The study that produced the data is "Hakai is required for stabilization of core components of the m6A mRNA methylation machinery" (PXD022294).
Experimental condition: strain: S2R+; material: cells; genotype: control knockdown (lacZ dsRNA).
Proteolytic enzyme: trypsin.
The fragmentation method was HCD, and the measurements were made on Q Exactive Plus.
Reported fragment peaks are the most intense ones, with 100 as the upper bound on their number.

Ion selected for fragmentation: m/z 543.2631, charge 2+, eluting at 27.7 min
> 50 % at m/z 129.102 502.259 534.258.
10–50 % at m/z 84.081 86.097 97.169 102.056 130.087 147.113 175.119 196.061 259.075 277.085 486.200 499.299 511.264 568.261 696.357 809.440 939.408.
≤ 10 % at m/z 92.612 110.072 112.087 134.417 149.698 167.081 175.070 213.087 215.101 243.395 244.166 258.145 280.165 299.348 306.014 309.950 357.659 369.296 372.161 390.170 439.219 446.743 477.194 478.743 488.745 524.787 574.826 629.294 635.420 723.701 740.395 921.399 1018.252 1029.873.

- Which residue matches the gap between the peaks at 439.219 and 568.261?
  Observed difference: 129.042. Matching residue: glutamate (E). Residue mass: 129.043.

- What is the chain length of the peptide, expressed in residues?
  It has 8 residues.

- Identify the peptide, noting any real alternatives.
    EM(+15.99)IKEYEK - high, 99%

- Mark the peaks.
  84.08 -> immonium K-NH3, 86.10 -> immonium L/I, 102.06 -> a1, 129.10 -> y1-H2O, 130.09 -> y1-NH3, 147.11 -> y1, 213.09 -> b2-CH4SO, 258.15 -> y2-H2O, 259.08 -> b2-H2O, 277.09 -> b2, 372.16 -> b3-H2O, 390.17 -> b3, 439.22 -> y3, 446.74 -> y7-CH4SO++, 478.74 -> y7++, 511.26 -> precursor-CH4SO++, 534.26 -> precursor-H2O++, 568.26 -> y4, 629.29 -> b5-H2O, 696.36 -> y5, 809.44 -> y6, 921.40 -> b7-H2O, 939.41 -> b7

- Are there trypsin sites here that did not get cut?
  The count is 1, after K4.

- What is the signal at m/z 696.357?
  m/z 696.357 corresponds to y5, i.e. the last 5 residues (KEYEK), charge 1+.

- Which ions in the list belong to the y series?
  y1, y3, y4, y5, y6 and y7.

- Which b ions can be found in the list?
  b2, b3 and b7.